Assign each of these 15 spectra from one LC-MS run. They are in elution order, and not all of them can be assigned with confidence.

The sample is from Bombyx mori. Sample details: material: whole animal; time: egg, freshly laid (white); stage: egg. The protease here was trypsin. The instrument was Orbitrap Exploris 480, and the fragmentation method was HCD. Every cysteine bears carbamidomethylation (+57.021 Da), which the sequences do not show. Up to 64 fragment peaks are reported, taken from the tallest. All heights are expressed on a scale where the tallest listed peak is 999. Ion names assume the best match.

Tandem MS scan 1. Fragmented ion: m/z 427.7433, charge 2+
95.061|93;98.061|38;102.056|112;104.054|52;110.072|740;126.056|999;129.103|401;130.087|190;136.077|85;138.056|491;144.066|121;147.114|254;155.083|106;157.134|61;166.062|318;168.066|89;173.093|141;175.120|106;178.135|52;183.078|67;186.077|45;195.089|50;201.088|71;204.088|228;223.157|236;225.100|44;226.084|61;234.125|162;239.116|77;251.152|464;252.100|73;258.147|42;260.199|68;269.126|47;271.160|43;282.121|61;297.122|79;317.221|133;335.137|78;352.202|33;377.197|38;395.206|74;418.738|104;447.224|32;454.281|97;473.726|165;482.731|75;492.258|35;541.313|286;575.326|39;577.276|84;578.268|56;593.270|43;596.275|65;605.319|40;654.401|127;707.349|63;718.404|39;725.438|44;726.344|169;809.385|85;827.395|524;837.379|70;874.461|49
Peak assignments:
102.056: a1
110.072: immonium H
129.103: y1-H2O
130.087: y1-NH3
147.114: y1
173.093: a2
183.078: b2-H2O
201.088: b2
260.199: y2
271.160: y5^2
282.121: int(SHG)
317.221: y3
395.206: int(ISHG)
418.738: precursor-H2O^2
454.281: y4
541.313: y5
577.276: b6-H2O
654.401: y6
725.438: y7
Call: EAISHGLK (0.99)

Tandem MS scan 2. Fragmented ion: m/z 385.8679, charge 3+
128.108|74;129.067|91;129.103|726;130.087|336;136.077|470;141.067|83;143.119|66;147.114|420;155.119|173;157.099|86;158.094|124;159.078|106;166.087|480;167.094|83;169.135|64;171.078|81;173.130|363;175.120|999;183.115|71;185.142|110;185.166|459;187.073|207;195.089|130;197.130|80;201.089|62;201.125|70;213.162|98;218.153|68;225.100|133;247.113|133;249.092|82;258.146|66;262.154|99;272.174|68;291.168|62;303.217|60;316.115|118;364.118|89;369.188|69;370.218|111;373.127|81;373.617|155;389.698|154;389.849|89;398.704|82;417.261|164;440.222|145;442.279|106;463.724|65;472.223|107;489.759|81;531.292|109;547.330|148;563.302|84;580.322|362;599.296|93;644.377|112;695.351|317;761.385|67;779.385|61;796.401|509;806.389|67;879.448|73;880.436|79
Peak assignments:
136.077: immonium Y
158.094: y1-NH3
175.120: y1
185.166: a2
213.162: b2
303.217: y2
364.118: int(M(ox)TD)
389.698: y6-H2O^2
398.704: y6^2
417.261: y3
440.222: y7-CH4SO^2
472.223: y7^2
563.302: y4-NH3
580.322: y4
695.351: y5
796.401: y6
Call: IVM(ox)TDYNKR (0.99)

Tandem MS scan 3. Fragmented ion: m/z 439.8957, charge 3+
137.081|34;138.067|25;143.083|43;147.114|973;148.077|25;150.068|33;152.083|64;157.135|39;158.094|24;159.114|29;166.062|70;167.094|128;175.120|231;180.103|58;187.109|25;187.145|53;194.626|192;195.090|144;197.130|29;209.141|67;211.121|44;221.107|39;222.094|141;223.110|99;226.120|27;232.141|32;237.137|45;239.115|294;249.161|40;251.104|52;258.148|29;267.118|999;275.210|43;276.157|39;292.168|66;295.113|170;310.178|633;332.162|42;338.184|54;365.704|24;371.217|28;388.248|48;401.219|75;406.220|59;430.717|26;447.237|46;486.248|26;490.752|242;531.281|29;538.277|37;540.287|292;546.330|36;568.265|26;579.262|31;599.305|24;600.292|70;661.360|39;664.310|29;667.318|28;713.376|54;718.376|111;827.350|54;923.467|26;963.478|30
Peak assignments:
158.094: y1-NH3
175.120: y1
194.626: y3^2
211.121: a2
221.107: b2-H2O
239.115: b2
338.184: b3
365.704: y6^2
371.217: y3-NH3
388.248: y3
447.237: y7^2
486.248: y4-NH3
490.752: y8^2
531.281: y9-H2O^2
540.287: y9^2
599.305: y5-H2O
600.292: y5-NH3
713.376: y6-NH3
963.478: y8-NH3
Call: THVSYLNDGRR (0.99)
Likely co-fragmented peptide: LCSMCEHPER, 3+, precursor 440.18. Ions: y3 401.219, y4 538.277, y5 667.318, y6 827.350

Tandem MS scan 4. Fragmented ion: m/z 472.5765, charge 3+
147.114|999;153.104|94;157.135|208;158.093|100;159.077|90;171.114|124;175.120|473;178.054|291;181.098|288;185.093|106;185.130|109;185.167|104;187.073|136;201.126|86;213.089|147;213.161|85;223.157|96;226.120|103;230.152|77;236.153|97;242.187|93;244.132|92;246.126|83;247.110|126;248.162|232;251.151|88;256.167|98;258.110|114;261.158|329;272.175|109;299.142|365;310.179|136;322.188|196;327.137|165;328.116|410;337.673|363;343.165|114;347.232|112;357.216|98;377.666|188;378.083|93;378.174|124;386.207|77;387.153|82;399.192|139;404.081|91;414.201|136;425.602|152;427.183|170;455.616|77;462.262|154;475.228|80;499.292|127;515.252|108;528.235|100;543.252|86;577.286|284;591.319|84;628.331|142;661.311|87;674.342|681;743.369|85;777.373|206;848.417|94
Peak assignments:
147.114: y1
230.152: y2-H2O
242.187: b2
248.162: y2
258.110: int(DAA)
328.116: int(PDD)
337.673: y6^2
347.232: y3
357.216: b3
386.207: int(KDAA)
387.153: int(DAAE)
427.183: int(PDDV)
462.262: y4
499.292: b5
528.235: int(PDDVT)
577.286: y5
628.331: b6
674.342: y6
Call: LKDAAENPDDVTK (0.99)

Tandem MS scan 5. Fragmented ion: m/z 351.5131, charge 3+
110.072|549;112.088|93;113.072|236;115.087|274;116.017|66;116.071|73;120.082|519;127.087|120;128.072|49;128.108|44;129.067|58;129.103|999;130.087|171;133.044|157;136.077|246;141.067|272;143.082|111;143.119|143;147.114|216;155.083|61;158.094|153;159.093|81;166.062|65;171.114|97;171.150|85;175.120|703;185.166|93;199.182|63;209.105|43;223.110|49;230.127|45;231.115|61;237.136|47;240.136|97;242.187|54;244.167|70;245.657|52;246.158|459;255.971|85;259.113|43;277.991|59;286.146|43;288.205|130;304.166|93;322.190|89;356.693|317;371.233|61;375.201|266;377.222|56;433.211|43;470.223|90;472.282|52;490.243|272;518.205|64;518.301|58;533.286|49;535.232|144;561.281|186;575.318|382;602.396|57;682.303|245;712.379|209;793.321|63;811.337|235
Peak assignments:
112.088: immonium R-NH3
120.082: immonium F
133.044: immonium C(cam)
158.094: y1-NH3
175.120: y1
242.187: b2
246.158: y2
259.113: y4-H2O^2
371.233: b3
375.201: y3
470.223: y7^2
518.205: y4-NH3
518.301: b4
535.232: y4
682.303: y5
Call: LKEFCEAR (0.99)

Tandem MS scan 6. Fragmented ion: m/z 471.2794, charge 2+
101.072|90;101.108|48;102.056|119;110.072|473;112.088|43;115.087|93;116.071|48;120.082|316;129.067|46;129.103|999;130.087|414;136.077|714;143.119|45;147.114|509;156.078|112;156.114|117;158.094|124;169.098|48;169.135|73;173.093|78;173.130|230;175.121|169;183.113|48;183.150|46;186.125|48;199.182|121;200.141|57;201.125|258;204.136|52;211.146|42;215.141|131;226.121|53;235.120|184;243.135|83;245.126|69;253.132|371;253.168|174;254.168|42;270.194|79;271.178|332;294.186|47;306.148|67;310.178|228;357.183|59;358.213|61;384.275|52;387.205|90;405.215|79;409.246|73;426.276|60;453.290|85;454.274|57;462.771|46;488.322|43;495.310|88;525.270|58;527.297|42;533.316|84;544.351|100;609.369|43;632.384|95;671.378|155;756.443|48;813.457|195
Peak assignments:
101.108: a1
120.082: immonium F
129.103: y1-H2O
130.087: y1-NH3
136.077: immonium Y
147.114: y1
169.098: b2-NH3
186.125: b2
306.148: int(GFT)
310.178: y2
405.215: int(GFTV)
409.246: y3
462.771: precursor-NH3^2
533.316: b5
609.369: y5
632.384: b6
756.443: y6
813.457: y7
Call: KGFTVVYK (0.99)

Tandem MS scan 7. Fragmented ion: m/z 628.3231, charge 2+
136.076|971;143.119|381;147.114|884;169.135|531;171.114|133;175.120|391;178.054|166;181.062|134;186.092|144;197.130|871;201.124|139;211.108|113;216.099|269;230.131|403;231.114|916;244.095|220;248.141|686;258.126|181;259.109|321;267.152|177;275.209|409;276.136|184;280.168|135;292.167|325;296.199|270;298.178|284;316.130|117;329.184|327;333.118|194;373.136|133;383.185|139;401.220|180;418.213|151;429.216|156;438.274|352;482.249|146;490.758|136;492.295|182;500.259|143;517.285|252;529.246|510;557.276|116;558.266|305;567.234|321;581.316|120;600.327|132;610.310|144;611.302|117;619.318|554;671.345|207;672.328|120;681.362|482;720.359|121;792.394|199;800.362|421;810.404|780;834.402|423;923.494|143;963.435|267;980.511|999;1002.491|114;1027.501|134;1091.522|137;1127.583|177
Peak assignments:
136.076: immonium Y
143.119: int(GL-CO)
147.114: y1
171.114: int(GL)
216.099: int(EN-CO)
244.095: int(EN)
248.141: a2
258.126: b2-H2O
259.109: b2-NH3
275.209: y2
276.136: b2
292.167: int(YK)
316.130: b3-NH3
373.136: int(ENE)
429.216: b4-NH3
438.274: y3
482.249: y8-NH3^2
490.758: y8^2
557.276: b5-H2O
619.318: precursor-H2O^2
681.362: y5
792.394: y6-H2O
800.362: b7-H2O
810.404: y6
923.494: y7
963.435: b8-H2O
980.511: y8
1091.522: b9-H2O
1127.583: y9
Call: QFGLENEYKK (0.99)

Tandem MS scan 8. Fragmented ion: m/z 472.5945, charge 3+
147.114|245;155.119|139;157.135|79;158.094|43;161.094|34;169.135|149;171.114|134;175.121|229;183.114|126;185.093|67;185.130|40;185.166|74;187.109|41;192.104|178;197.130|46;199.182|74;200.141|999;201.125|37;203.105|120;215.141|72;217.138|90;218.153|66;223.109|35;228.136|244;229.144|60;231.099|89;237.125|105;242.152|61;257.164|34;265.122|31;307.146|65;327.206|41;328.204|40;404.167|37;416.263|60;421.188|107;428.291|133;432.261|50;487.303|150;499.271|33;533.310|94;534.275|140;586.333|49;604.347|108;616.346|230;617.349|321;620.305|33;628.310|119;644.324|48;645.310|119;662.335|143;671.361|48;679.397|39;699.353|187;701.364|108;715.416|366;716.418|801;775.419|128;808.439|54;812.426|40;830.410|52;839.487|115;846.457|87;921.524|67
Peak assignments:
158.094: y1-NH3
175.121: y1
257.164: y2-NH3
432.261: y4
499.271: b4
533.310: y5
586.333: y6-H2O
604.347: y6
628.310: b5
699.353: b6
812.426: b7
Call: RNVEEAIATGTVR (0.90)
Likely co-fragmented peptide: VAIQINCK, 2+, precursor 473.27. Ions: y1 147.114, b2 171.114, y2 307.146, y3 421.188, y4 534.275, y5 662.335, y6 775.419, y7 846.457

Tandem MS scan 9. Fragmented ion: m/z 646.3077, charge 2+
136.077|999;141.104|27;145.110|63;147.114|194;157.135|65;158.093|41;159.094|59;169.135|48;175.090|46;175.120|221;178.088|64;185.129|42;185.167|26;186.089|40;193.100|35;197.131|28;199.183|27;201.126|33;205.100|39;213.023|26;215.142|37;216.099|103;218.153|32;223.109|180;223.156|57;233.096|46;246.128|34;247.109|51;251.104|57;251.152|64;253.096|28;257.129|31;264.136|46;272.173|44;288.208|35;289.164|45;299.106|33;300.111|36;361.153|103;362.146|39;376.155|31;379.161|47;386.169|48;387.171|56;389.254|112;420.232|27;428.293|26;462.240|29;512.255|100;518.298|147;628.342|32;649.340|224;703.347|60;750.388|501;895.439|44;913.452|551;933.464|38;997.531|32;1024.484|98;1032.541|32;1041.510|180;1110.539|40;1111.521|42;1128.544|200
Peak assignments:
136.077: immonium Y
158.093: y1-NH3
175.120: y1
197.131: int(TL-H2O)
215.142: int(TL)
216.099: int(SQ)
223.109: a2
233.096: b2-H2O
251.104: b2
288.208: y2
361.153: b3-H2O
379.161: b3
389.254: y3
512.255: y8-H2O^2
518.298: y4
649.340: y5
750.388: y6
895.439: y7-H2O
913.452: y7
1024.484: y8-NH3
1041.510: y8
1110.539: y9-H2O
1111.521: y9-NH3
1128.544: y9
Call: YSQYTMETLR (0.99)

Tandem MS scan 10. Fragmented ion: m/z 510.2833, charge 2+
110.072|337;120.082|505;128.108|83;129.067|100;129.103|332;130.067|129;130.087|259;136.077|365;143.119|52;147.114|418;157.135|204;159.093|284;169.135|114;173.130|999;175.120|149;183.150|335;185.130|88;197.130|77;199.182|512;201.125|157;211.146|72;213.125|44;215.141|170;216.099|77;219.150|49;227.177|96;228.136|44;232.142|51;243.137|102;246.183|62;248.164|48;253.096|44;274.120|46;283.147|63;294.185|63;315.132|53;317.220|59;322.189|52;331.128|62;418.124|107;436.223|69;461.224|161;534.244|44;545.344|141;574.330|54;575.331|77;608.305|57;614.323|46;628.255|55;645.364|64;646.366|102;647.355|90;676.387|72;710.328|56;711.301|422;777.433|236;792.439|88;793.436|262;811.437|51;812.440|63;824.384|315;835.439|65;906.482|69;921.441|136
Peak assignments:
175.120: y1
215.141: a2
243.137: b2
545.344: y5
676.387: y6
777.433: y7
906.482: y8
Call: LETMGISIR (0.90)

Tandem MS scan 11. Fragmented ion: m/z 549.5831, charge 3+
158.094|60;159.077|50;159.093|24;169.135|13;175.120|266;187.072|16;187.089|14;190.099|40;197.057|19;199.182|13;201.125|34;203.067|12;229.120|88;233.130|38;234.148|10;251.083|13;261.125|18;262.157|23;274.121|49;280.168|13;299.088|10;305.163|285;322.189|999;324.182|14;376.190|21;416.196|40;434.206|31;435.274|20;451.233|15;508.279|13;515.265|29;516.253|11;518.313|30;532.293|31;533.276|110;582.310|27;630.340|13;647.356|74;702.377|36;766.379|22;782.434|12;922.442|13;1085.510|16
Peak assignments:
159.093: immonium W
201.125: y2-NH3
274.121: a2
630.340: y6
922.442: y8
1085.510: y9
Call: DWPYYYEHAFGAK (0.90)

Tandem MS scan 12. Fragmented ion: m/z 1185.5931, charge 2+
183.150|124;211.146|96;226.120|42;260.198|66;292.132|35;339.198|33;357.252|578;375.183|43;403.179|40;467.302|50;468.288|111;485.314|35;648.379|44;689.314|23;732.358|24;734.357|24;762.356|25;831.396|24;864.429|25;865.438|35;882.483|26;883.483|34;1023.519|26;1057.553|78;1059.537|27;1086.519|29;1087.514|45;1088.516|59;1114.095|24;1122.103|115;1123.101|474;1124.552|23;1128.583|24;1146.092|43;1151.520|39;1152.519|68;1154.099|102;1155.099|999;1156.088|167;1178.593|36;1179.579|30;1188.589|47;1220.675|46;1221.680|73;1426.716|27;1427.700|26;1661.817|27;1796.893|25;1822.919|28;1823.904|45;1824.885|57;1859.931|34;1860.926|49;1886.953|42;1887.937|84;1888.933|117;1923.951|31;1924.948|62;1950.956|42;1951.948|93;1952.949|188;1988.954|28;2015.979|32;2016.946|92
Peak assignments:
226.120: int(APG)
260.198: y2
357.252: y3
375.183: a3
403.179: b3
467.302: y4-H2O
468.288: y4-NH3
485.314: y4
648.379: y5
831.396: b7
865.438: y7-NH3
882.483: y7
1086.519: b10-CH4SO
1220.675: y11
1950.956: y18-NH3
1951.948: y18-NH3 isotope
1952.949: y18-NH3 2nd isotope
Call: MRDM(ox)PIATM(ox)APGALSFYQPLK (0.55) or M(ox)RDMPIATM(ox)APGALSFYQPLK (0.35)

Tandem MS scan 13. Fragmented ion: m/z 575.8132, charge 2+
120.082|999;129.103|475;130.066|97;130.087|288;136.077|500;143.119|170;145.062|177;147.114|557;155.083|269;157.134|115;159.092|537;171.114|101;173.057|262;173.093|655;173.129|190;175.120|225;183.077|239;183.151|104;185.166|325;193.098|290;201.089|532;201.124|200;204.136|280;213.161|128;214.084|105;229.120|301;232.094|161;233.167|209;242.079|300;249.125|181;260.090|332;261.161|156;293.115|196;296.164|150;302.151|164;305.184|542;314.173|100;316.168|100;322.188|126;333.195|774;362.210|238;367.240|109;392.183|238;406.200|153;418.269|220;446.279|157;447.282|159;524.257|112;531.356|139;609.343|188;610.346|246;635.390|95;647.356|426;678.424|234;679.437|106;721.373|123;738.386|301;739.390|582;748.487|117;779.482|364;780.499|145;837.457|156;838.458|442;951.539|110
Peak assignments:
129.103: y1-H2O
130.087: y1-NH3
136.077: immonium Y
147.114: y1
159.092: immonium W
173.093: a2
183.077: b2-H2O
201.089: b2
296.164: b3-H2O
314.173: b3
316.168: y2-NH3
333.195: y2
392.183: int(VEY)
406.200: int(EYL)
446.279: y3
609.343: y4
738.386: y5
837.457: y6
Call: EALVEYLWK (0.99)

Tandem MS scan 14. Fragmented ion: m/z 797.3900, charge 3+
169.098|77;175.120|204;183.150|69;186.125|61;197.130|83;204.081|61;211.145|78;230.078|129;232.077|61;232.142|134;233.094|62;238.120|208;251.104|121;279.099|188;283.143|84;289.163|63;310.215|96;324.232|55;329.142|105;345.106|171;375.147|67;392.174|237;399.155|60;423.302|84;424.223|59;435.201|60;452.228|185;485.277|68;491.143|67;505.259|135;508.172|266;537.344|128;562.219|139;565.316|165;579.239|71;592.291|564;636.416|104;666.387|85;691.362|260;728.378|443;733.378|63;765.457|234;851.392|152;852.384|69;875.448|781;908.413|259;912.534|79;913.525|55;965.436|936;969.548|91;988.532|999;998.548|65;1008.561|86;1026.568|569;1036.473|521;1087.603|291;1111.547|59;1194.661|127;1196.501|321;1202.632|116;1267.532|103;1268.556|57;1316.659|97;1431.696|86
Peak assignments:
169.098: int(PA)
175.120: y1
183.150: int(PI-CO)
197.130: b2
204.081: int(AC-CO)
211.145: int(PI)
232.077: int(AC)
232.142: y2
283.143: int(GGPA)
310.215: b3
324.232: int(PII)
375.147: y3-NH3
392.174: y3
423.302: b4
505.259: y4
537.344: b6
592.291: y5
636.416: b7
691.362: y6
765.457: b8
851.392: y7
908.413: y8
912.534: b9
965.436: y9
969.548: b10
1008.561: b11-H2O
1026.568: b11
1036.473: y10
1194.661: b13
1196.501: y11
1267.532: y12
Call: VPIIGGVEFGGPACAGGCVSICGR (0.99)
Likely co-fragmented peptide: YDNDVLFYIYNR, 2+, precursor 797.88. Ions: b2 279.099, y2 289.163, y3 452.228, b4 508.172, y4 565.316, y5 728.378, y6 875.448, y7 988.532, y8 1087.603, y9 1202.632, y11 1431.696

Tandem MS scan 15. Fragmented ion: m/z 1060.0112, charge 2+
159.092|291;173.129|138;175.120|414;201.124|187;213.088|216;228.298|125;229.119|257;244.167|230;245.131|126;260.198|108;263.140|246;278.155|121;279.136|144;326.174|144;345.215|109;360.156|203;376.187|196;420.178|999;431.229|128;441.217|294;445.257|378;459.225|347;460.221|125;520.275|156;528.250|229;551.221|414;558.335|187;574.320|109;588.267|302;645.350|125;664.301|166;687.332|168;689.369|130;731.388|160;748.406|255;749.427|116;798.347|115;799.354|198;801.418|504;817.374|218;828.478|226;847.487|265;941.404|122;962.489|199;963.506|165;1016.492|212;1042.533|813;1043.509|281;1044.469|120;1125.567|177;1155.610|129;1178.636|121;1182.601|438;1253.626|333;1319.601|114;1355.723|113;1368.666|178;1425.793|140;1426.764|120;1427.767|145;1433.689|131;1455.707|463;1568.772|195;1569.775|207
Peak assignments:
278.155: y2
360.156: b3
431.229: a4
441.217: y3
459.225: b4
528.250: y4
588.267: b5
687.332: b6
Call: (pyro)-QFTVEVIDAVEDYVSYMK (0.90)